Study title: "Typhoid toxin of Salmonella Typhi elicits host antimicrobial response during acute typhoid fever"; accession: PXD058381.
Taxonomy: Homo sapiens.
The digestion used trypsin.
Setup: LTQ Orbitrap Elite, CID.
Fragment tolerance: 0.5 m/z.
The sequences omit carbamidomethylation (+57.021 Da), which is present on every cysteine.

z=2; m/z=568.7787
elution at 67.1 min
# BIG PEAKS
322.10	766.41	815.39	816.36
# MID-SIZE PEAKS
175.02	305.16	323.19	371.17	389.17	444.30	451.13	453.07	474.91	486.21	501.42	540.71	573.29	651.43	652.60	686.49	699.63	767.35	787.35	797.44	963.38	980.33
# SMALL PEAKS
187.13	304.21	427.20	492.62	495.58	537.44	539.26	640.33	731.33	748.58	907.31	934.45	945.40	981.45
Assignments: {"y1": 175.02, "y2": 322.10, "y3": 451.13, "y5": 651.43, "y6": 766.41, "b2": 371.17, "b3": 486.21, "b4": 573.29, "b5": 686.49, "b6": 815.39, "y2-H2O": 304.21, "y2-NH3": 305.16, "b6-H2O": 797.44, "b7-NH3": 945.40, "a1": 187.13, "a6": 787.35, "a7": 934.45, "y6 iso1": 767.35, "b6 iso1": 816.36}
Rank 1: [+27.9949]-WRDSLEFR, 0.85; something else, 0.15
PTMs: formylation on the N-terminus
Mass error: +1.6 ppm
Explained intensity: 75%
Measured neutral mass: 1135.543 Da
Order not shown by the fragments: W1-R2